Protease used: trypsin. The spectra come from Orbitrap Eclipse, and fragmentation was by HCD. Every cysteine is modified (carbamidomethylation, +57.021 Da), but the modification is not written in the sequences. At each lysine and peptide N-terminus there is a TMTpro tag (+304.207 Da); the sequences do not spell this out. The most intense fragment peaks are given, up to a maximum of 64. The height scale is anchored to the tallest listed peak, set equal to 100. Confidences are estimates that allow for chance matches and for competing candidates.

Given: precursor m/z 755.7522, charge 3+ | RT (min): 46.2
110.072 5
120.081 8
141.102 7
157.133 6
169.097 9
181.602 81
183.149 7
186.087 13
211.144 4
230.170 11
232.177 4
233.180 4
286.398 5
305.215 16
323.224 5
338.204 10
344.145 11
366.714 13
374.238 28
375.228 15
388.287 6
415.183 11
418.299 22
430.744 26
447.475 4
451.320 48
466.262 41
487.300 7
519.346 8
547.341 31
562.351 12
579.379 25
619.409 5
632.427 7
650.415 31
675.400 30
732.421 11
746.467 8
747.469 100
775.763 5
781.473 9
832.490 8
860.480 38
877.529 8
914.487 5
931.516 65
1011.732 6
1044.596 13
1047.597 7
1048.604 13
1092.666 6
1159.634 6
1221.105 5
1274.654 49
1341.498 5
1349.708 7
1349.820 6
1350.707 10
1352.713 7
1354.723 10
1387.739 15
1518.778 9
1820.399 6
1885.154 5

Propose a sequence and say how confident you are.
LEQGQAIDDLMPAQK (prob. 0.99)

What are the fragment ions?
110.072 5 unknown
120.081 8 unknown
141.102 7 int(PA-CO)
157.133 6 unknown
169.097 9 int(PA)
181.602 81 unknown
183.149 7 unknown
186.087 13 int(QG)
211.144 4 unknown
230.170 11 unknown
232.177 4 unknown
233.180 4 unknown
286.398 5 unknown
305.215 16 whole tag
323.224 5 unknown
338.204 10 unknown
344.145 11 int(IDD)
366.714 13 unknown
374.238 28 y4^2+
375.228 15 unknown
388.287 6 unknown
415.183 11 int(AIDD)
418.299 22 b1
430.744 26 unknown
447.475 4 unknown
451.320 48 y1
466.262 41 unknown
487.300 7 unknown
519.346 8 a2
547.341 31 b2
562.351 12 y2-NH3
579.379 25 y2
619.409 5 unknown
632.427 7 unknown
650.415 31 y3
675.400 30 b3
732.421 11 b4
746.467 8 unknown
747.469 100 y4
775.763 5 unknown
781.473 9 unknown
832.490 8 a5
860.480 38 b5
877.529 8 unknown
914.487 5 b6-NH3
931.516 65 b6
1011.732 6 unknown
1044.596 13 b7
1047.597 7 unknown
1048.604 13 unknown
1092.666 6 unknown
1159.634 6 b8
1221.105 5 unknown
1274.654 49 b9
1341.498 5 unknown
1349.708 7 unknown
1349.820 6 unknown
1350.707 10 unknown
1352.713 7 unknown
1354.723 10 unknown
1387.739 15 b10
1518.778 9 b11
1820.399 6 unknown
1885.154 5 unknown

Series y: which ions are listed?
y1, y2, y3 and y4.